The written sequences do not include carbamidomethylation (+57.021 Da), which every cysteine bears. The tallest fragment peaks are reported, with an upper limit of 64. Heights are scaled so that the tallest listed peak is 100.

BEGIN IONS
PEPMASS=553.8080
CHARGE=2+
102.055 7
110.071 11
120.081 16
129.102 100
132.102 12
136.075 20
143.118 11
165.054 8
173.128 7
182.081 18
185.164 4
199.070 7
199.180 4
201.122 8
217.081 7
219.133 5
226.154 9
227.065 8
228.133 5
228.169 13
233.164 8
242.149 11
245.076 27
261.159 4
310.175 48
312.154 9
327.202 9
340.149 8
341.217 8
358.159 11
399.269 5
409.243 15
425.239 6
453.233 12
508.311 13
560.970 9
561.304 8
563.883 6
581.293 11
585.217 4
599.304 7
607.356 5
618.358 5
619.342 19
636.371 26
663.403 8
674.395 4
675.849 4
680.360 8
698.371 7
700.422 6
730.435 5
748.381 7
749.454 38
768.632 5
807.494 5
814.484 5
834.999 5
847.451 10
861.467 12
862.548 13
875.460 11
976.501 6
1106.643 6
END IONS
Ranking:
  EDILQVVKY (prob. 99%)
Modifications: none
Calculated monoisotopic mass: 1105.6019 Da
Intensity explained: 48%
Protein: DNA repair protein REV1 (REV1, Q9UBZ9)
Location: 1185-1193
Measured neutral mass: 1105.601 Da
Order taken from the database: E1-D2
Fragment annotation:
ion	m/z
y(1)	182.081
y(2)	310.175
y(3)	409.243
y(4)	508.311
y(5)	636.371
y(6)	749.454
b(2)	245.076
b(3)	358.159
b(5)	599.304
b(6)	698.371
y(5)-17	619.342
b(2)-18	227.065
b(3)-18	340.149
b(4)-18	453.233
b(5)-18	581.293
b(6)-18	680.360
a(1)	102.055
a(2)	217.081
int. QV	228.133
int. VK	228.169
int. LQ	242.149
int. QVV	327.202
int. LQV	341.217
imm Y	136.075

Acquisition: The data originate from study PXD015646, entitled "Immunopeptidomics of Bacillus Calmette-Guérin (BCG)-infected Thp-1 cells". No digest: the peptides were measured without adding a protease. For these measurements the instrument was Orbitrap Fusion Lumos.